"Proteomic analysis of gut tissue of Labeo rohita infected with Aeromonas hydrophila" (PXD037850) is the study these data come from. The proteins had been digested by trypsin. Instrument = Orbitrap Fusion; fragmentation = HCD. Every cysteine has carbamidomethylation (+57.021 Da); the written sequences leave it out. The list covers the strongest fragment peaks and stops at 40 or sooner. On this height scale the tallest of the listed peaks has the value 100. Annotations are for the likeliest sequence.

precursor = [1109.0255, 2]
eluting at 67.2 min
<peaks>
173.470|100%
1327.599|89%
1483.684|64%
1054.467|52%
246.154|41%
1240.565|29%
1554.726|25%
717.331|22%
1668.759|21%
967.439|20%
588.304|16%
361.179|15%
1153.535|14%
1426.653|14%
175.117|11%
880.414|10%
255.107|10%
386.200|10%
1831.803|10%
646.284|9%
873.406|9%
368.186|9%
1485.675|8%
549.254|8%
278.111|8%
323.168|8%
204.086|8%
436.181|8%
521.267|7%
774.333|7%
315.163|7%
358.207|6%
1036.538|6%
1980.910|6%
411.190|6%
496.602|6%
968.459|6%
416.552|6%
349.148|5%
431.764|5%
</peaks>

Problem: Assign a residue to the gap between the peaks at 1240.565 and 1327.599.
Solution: For a gap of 87.034, the match is serine (S), with residue mass 87.032.

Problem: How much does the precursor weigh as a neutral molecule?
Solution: 2216.036 Da, i.e. (m/z − 1.00728) × 2.

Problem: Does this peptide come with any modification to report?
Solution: None to report.

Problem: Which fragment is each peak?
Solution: 175.117 y1 +R, 246.154 y2 +A, 361.179 y3 +D, 588.304 y5 +NI, 880.414 y7 +YE, 967.439 y8 +S, 1054.467 y9 +S, 1153.535 y10 +V, 1240.565 y11 +S, 1327.599 y12 +S, 1483.684 y14 +GV, 1554.726 y15 +A, 1668.759 y16 +N, 315.163 b4, 386.200 b5 +A, 368.186 b5-H2O, 774.333 b9-NH3, 873.406 b10-NH3, 358.207 a5, 278.111 int(YN), 349.148 int(AYN), 436.181 int(SAYN)

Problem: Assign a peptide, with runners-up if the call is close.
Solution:
1. GGISAYNAGVSSVSSYENIDAR, almost certain